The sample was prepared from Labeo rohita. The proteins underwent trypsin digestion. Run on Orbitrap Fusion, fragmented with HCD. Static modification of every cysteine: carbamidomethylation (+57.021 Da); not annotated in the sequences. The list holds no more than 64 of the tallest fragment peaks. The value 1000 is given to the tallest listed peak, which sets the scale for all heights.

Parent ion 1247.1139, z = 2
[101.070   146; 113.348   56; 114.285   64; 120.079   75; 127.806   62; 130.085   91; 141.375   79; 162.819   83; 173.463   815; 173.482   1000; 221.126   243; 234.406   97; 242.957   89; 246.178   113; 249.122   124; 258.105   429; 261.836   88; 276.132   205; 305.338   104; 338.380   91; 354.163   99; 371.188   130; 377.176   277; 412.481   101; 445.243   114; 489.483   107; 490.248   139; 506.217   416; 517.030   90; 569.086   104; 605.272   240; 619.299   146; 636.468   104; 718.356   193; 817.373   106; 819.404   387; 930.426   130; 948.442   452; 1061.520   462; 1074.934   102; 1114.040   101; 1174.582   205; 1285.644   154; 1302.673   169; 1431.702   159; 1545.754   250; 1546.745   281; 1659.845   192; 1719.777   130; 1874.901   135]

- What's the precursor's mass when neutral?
  The value is 2492.213 Da, the product of (m/z − 1.00728) and 2.

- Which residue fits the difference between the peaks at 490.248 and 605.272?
  The step is 115.024; aspartate (D) has residue mass 115.027 and matches it.

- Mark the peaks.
  y2 +VK at 246.178, y4 +DE at 490.248, y5 +D at 605.272, y6 +L at 718.356, y7 +T at 819.404, y8 +E at 948.442, y9 +L at 1061.520, y11 +QI at 1302.673, y12 +E at 1431.702, y16 at 1874.901, b2 +TF at 249.122, b3 +Q at 377.176, b4 +E at 506.217, b5 +L at 619.299, b13 at 1545.754, y1-NH3 at 130.085, y8-H2O at 930.426, y11-NH3 at 1285.644, y19-H2O²⁺ at 1114.040, b7-H2O at 817.373, a2 at 221.126, int. QE at 258.105, int. FQ at 276.132, int. QEL at 371.188, imm(Q) at 101.070, imm(F) at 120.079, b13+i at 1546.745

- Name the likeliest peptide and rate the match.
  TFQELSELNEQILETLDDEVK (99%)